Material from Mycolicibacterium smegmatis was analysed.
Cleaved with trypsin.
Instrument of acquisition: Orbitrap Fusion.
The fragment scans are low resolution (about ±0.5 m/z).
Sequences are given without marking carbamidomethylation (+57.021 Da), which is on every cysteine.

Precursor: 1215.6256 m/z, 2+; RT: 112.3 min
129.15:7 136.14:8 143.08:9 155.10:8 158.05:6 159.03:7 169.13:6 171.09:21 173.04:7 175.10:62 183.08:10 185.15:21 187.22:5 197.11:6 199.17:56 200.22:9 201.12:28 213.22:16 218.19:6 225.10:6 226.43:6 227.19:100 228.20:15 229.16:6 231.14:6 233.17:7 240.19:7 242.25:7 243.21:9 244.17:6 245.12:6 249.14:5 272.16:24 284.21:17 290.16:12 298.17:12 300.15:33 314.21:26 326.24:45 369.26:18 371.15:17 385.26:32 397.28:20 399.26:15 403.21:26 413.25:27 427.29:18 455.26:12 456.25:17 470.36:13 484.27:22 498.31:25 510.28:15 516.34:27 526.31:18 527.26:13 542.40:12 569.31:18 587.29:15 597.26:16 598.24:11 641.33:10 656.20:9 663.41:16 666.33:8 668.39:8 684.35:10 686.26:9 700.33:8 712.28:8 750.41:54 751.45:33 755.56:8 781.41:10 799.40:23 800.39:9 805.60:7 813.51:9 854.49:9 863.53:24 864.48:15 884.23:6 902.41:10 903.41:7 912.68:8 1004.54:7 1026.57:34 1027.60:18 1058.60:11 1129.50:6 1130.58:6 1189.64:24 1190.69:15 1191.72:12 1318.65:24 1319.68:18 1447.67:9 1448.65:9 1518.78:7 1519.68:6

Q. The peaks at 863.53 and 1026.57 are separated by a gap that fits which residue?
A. Taking the difference yields 163.04, in agreement with tyrosine (Y), residue mass 163.06.

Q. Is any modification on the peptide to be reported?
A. No.

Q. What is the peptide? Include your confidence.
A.
1. LLVAEASDIAEEYYISFLLDR [very high, 99%]

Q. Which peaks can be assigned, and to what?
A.
227.19: b(2)
175.10: y(1)
199.17: a(2)
750.41: y(6)
326.24: b(3)
1026.57: y(8)
751.45: y(6) iso1
385.26: y(3)-H2O
516.34: y(4)
403.21: y(3)
498.31: a(5) or y(4)-H2O
1189.64: y(9)
272.16: y(2)-H2O
863.53: y(7)
1318.65: y(10)
799.40: b(8)
397.28: b(4)
569.31: a(6)
1319.68: y(10) iso1
369.26: a(4)
1027.60: y(8) iso1
526.31: b(5)
597.26: b(6)
663.41: y(5)
864.48: y(7) iso1
1190.69: y(9) iso1
298.17: a(3)
290.16: y(2)
781.41: b(8)-H2O
684.35: b(7)
800.39: b(8) iso1
1448.65: y(11) iso1
1447.67: y(11)
136.14: imm. Y
666.33: b(7)-H2O
1518.78: y(12)
1519.68: y(12) iso1
158.05: y(1)-NH3

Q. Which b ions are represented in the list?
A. b2, b3, b4, b5, b6, b7 and b8.

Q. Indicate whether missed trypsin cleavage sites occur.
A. No missed cleavages.

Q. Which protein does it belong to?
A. Succinate--CoA ligase [ADP-forming] subunit beta (sucC, A0R3M4), residues 88 to 108.

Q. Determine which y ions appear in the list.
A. y1, y2, y3, y4, y5, y6, y7, y8, y9, y10, y11 and y12.